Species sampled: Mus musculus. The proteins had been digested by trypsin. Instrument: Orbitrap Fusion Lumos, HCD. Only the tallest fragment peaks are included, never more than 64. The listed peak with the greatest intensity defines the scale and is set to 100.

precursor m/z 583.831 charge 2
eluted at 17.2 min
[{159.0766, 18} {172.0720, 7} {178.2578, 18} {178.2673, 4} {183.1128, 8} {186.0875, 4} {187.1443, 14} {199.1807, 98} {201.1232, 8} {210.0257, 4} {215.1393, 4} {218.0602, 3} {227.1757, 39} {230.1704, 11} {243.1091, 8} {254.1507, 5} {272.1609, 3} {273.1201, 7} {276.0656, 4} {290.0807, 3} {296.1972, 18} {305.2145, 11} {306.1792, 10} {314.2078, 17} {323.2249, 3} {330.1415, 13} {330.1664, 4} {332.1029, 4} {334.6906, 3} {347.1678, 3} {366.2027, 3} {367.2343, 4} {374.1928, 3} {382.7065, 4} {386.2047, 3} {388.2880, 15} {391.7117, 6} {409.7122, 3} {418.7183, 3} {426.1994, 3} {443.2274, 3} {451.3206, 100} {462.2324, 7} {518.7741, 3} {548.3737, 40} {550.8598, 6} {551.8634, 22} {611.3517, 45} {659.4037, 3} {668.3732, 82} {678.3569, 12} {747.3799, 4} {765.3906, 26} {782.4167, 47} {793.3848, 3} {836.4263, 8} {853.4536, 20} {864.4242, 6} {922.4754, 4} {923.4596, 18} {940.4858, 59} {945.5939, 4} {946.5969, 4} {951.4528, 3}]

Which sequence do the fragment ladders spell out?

Neutral mass 1165.647 Da (precursor m/z 583.831, 2+).

The y ions, taken from the C-terminus, build up from water plus a proton (19.018):
y1 451.3206: +432.3028 = K(+304.21)
y2 611.3517: +160.0311 = C(+57.02)
y3 668.3732: +57.0215 = G
y4 782.4167: +114.0435 = N
y5 853.4536: +71.0369 = A
y6 940.4858: +87.0322 = S
Intact peptide (MH+) less the final y ion: 226.17 = maybe L/I + L/I

b series, reading in from the N-terminus, initial value a proton (1.007):
b2 227.1757: +226.1684 = maybe L/I + L/I
b3 314.2078: +87.0321 = S

Reading, N- to C-terminus: [gap 226.1684]SANGC[+57.0215]K[+304.2071] (unresolved stretches are given as masses).

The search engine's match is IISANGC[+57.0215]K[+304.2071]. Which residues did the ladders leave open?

II weighs 226.168, for the gap of 226.1684.
Calculated mass 1165.645 Da; observed 1165.647 Da.

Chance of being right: 0.99
Peak annotations: 159.0766 int(SA) | 172.0720 int(NG) | 183.1128 int(IS-18) | 186.0875 int(AN) | 199.1807 a2 | 201.1232 int(IS) | 218.0602 int(GC[+57.0215]) | 227.1757 b2 | 243.1091 int(ANG) | 254.1507 int(ISA-18) | 272.1609 int(ISA) | 273.1201 int(SAN) | 296.1972 b3-18 | 305.2145 tag ion | 314.2078 b3 | 330.1415 int(SANG) | 332.1029 int(NGC[+57.0215]) | 367.2343 b4-18 | 386.2047 int(ISAN) | 391.7117 y4^2 | 418.7183 y5-17^2 | 451.3206 y1 | 462.2324 y6-17^2 | 518.7741 y7-17^2 | 611.3517 y2 | 668.3732 y3 | 765.3906 y4-17 | 782.4167 y4 | 836.4263 y5-17 | 853.4536 y5 | 922.4754 y6-18 | 923.4596 y6-17 | 940.4858 y6